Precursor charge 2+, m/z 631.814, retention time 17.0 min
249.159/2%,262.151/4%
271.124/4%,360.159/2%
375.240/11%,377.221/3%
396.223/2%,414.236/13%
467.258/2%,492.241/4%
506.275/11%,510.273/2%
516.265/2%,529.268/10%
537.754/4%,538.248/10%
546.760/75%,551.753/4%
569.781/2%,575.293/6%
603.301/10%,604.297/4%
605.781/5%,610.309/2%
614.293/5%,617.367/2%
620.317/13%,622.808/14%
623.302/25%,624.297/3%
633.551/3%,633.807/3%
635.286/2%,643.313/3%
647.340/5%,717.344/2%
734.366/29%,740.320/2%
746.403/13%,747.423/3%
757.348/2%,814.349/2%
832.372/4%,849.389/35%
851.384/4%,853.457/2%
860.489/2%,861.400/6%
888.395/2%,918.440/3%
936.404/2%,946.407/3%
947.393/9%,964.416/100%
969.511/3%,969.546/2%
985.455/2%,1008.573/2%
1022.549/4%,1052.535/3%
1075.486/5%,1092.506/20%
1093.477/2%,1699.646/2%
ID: GIKDDNNMISR (confidence 99%)
Mods: none | Elemental formula: C50H87N17O19S | Theoretical neutral mass: 1261.6085 Da | Bonds covered: 9 of 10 | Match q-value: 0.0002
Interpreted peaks:
249.159/2% none,262.151/4% y2
271.124/4% none,360.159/2% none
375.240/11% y3,377.221/3% none
396.223/2% b4-H2O,414.236/13% b4
467.258/2% none,492.241/4% b9-H2O^2
506.275/11% y4,510.273/2% none
516.265/2% none,529.268/10% b5
537.754/4% y9-H2O^2,538.248/10% y9-NH3^2
546.760/75% y9^2,551.753/4% none
569.781/2% none,575.293/6% none
603.301/10% y10^2,604.297/4% none
605.781/5% none,610.309/2% none
614.293/5% none,617.367/2% none
620.317/13% y5,622.808/14% precursor-H2O^2
623.302/25% precursor-NH3^2,624.297/3% none
633.551/3% none,633.807/3% none
635.286/2% none,643.313/3% b6
647.340/5% none,717.344/2% y6-NH3
734.366/29% y6,740.320/2% b7-NH3
746.403/13% none,747.423/3% none
757.348/2% b7,814.349/2% none
832.372/4% y7-NH3,849.389/35% y7
851.384/4% none,853.457/2% none
860.489/2% none,861.400/6% none
888.395/2% b8,918.440/3% none
936.404/2% none,946.407/3% y8-H2O
947.393/9% y8-NH3,964.416/100% y8
969.511/3% none,969.546/2% none
985.455/2% none,1008.573/2% none
1022.549/4% none,1052.535/3% none
1075.486/5% y9-NH3,1092.506/20% y9
1093.477/2% none,1699.646/2% none

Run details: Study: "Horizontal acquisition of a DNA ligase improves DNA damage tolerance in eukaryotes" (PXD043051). The sample was sourced from Adineta vaga. Digestion was done with trypsin. The measurements were made on timsTOF Pro.